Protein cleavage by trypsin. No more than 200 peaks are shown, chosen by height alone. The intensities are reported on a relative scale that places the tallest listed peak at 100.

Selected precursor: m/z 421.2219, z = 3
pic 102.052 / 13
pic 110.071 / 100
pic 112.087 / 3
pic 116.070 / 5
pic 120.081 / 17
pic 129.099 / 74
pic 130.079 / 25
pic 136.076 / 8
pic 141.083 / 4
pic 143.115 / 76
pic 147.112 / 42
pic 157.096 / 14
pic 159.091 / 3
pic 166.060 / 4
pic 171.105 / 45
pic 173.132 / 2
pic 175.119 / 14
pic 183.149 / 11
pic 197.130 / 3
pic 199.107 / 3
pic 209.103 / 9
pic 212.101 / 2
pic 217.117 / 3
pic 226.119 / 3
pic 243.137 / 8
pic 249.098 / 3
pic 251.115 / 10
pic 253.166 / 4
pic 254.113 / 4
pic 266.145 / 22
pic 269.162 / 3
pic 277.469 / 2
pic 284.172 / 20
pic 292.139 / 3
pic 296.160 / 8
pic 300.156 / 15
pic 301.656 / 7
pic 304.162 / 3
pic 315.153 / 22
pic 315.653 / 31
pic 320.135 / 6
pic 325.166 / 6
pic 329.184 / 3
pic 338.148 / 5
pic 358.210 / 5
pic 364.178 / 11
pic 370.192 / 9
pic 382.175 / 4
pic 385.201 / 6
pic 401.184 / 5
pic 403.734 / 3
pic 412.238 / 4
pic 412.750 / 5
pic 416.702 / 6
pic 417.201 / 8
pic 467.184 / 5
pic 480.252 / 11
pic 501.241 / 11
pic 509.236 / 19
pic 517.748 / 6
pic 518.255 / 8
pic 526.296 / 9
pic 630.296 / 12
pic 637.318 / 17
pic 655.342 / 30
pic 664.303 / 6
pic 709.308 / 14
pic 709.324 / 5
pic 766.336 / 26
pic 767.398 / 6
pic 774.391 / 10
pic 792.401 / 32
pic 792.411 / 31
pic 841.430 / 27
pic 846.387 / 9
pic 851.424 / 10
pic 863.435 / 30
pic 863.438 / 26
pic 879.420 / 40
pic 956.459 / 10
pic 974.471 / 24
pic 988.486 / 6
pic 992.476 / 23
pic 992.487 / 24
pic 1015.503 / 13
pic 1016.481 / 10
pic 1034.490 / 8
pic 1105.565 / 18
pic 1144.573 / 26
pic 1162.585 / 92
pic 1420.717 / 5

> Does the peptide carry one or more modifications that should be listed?
No, nothing to report.

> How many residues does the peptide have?
Peptide length = 11 residues.

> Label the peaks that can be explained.
147.112 -> y1, 284.172 -> y2, 526.296 -> y4, 655.342 -> y5, 792.401 -> y6, 863.438 -> y7, 992.476 -> y8, 1105.565 -> y9, 1162.585 -> y10, 157.096 -> b2, 304.162 -> b6 2+, 774.391 -> y6-H2O, 974.471 -> y8-H2O, 1144.573 -> y10-H2O, 300.156 -> int(GLE), 320.135 -> int(EAH-H2O), 338.148 -> int(EAH), 509.236 -> int(HEEI), 110.071 -> imm H

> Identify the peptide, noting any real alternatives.
VGLEAHEEIHK (0.99)

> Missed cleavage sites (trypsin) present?
No, none.